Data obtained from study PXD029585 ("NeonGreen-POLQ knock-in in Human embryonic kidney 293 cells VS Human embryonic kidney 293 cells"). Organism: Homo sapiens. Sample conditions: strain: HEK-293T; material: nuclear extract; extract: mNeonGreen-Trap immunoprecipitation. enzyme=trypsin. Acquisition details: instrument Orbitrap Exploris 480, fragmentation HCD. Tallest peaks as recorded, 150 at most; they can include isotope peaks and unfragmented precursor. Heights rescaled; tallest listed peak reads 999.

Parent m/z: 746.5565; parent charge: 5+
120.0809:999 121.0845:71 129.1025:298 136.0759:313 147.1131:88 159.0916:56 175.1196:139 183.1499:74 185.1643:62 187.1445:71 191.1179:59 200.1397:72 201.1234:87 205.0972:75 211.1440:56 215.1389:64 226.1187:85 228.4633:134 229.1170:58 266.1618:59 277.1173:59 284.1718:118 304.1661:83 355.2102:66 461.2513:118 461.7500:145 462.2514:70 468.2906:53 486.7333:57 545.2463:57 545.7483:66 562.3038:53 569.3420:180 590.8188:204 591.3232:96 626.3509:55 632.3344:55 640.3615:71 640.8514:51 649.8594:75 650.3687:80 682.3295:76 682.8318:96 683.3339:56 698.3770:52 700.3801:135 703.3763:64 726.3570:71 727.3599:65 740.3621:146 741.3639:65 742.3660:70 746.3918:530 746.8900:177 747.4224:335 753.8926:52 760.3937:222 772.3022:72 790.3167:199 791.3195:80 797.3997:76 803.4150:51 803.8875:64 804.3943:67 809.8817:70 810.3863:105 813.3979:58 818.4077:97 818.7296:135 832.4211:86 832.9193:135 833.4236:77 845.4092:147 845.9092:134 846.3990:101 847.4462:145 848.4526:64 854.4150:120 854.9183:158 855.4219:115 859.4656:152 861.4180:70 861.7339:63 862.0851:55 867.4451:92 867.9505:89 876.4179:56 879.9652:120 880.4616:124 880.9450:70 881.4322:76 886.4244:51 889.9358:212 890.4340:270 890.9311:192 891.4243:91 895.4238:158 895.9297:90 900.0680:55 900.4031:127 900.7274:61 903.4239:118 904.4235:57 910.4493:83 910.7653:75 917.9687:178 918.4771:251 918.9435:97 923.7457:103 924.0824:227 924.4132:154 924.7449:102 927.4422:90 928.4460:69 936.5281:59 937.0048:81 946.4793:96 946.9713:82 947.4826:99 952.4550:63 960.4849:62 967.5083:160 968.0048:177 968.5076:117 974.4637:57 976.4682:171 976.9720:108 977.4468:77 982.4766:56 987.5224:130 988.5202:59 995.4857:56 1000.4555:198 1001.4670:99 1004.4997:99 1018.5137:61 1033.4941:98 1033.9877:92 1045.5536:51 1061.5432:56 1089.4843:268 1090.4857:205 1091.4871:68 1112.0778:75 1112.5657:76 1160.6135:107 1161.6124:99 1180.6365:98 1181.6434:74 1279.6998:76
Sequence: FADTHSMPLFETSAKNPNDNDHVEAIFMTLAHK
Est. probability: 90%
Also possible: none found
Molecular formula: C164H246N44O52S2 | Calculated mass: 3727.7399 Da | Mass error: +1.7 ppm | Matched intensity: 29% | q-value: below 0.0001 | From protein: Ras-related protein Rab-33B (RAB33B, Q9H082) | Residues: 166-198 | Taxon: Homo sapiens | Measured neutral mass: 3727.746 Da | Residues the ladder does not order: F1-M7, P8-L9, T12-K15, P17-D19, N20-V23
Assignments:
* 120.0809 = F immonium
* 129.1025 = y1-H2O
* 924.0824 = b25^3+ isotope
* 790.3167 = b7
* 1000.4555 = b9
* 569.3420 = y5
* 976.4682 = y17^2+
* 924.4132 = b25^3+ 2nd isotope
* 847.4462 = y7
* 700.3801 = y6
* 900.4031 = b24^3+ isotope
* 284.1718 = y2
* 976.9720 = y17^2+ isotope
* 1160.6135 = y10
* 923.7457 = b25^3+
* 924.7449 = b25^3+ 3rd isotope
* 1161.6124 = y10 isotope
* 1001.4670 = b9 isotope
* 1033.4941 = y18^2+
* 918.9435 = y16-H2O^2+
* 818.4077 = y22^3+
* 1033.9877 = y18^2+ isotope
* 147.1131 = y1
* 910.4493 = y24^3+
* 791.3195 = b7 isotope
* 772.3022 = b7-H2O
* 121.0845 = F immonium isotope
* 861.4180 = y23^3+
* 355.2102 = y3
* 848.4526 = y7 isotope
* 266.1618 = y2-H2O
* 191.1179 = a2
* 813.3979 = y14^2+
* 900.0680 = b24^3+
* 468.2906 = y4
Further peaks fit a co-eluting peptide: GVGGLMNSFPPPQGHAQNPLQVGAELQSR, 4+, precursor 747.38. Ions: y1 175.1196, y5 632.3344, y6 703.3763, y7 760.3937, y8 859.4656, y9 987.5224